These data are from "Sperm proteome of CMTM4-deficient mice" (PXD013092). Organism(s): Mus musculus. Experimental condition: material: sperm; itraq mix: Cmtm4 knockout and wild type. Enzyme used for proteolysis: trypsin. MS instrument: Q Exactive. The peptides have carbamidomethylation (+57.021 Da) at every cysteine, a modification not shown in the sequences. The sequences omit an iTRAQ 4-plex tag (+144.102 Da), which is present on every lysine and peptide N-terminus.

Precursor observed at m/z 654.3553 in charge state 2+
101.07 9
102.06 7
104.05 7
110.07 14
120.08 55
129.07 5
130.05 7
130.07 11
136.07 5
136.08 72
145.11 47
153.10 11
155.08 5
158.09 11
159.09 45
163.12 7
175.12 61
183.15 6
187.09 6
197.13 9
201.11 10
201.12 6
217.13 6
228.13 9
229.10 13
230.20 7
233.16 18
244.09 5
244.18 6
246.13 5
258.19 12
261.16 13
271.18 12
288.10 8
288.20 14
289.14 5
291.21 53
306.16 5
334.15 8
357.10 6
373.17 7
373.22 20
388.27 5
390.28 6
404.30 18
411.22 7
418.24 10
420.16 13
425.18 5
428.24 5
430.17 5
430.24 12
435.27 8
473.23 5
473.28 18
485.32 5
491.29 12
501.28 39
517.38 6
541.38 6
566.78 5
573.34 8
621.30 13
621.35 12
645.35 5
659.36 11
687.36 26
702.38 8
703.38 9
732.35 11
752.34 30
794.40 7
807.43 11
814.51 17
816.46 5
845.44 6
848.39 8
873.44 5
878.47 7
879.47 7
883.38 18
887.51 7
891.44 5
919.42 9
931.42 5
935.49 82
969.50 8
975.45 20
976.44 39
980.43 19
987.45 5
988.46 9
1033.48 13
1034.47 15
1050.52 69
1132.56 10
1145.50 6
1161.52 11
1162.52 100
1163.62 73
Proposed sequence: LDGAWWFLR (prob. 99%)
Chemical formula: C62[13C]3H90N15[15N]O13
Precursor mass error: +1.2 ppm
Explained intensity: 39%
Bond coverage: 8 of 8
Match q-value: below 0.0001
Protein: Tubulointerstitial nephritis antigen-like (Tinagl1, Q99JR5)
Position in protein: 274-282
Protein's organism: Mus musculus
Observed mass: 1306.696 Da
Peak identities: 120.08 = immonium F | 145.11 = cleaved tag | 158.09 = y1-NH3 | 159.09 = immonium W | 175.12 = y1 | 230.20 = a1 | 244.09 = internal-DGA | 258.19 = b1 | 271.18 = y2-NH3 | 288.20 = y2 | 373.22 = b2 | 418.24 = y3-NH3 | 430.17 = internal-DGAW | 430.24 = b3 | 435.27 = y3 | 473.28 = a4 | 501.28 = b4 | 621.35 = y4 | 645.35 = parent-H2O 2+ | 659.36 = a5 | 687.36 = b5 | 807.43 = y5 | 845.44 = a6 | 873.44 = b6 | 878.47 = y6 | 935.49 = y7 | 1050.52 = y8